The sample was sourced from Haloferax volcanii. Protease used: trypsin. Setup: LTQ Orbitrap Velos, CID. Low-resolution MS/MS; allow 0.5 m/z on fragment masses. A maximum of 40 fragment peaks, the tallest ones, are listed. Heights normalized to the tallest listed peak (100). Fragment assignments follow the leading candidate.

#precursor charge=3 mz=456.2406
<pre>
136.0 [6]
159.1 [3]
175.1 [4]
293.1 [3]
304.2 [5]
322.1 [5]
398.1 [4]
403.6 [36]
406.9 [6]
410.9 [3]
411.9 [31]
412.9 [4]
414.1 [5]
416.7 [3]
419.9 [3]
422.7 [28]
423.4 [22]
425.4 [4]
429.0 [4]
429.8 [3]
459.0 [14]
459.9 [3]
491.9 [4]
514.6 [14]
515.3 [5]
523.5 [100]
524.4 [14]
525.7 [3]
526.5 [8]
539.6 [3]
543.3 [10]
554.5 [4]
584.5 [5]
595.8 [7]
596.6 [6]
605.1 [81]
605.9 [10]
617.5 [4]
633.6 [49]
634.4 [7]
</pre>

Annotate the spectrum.
136.0 -> imm(Y), 159.1 -> b2, 175.1 -> y1, 322.1 -> b3, 403.6 -> y10³⁺, 422.7 -> y11³⁺, 459.0 -> y8²⁺, 514.6 -> y9-H2O²⁺, 523.5 -> y9²⁺, 605.1 -> y10²⁺, 633.6 -> y11²⁺

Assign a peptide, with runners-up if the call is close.
TGYEASKLGRER
Match confidence: confident, 99%

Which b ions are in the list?
b2 and b3.

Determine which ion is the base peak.
The peak at m/z 523.5 is y9²⁺: the last 9 residues (EASKLGRER), charge 2+.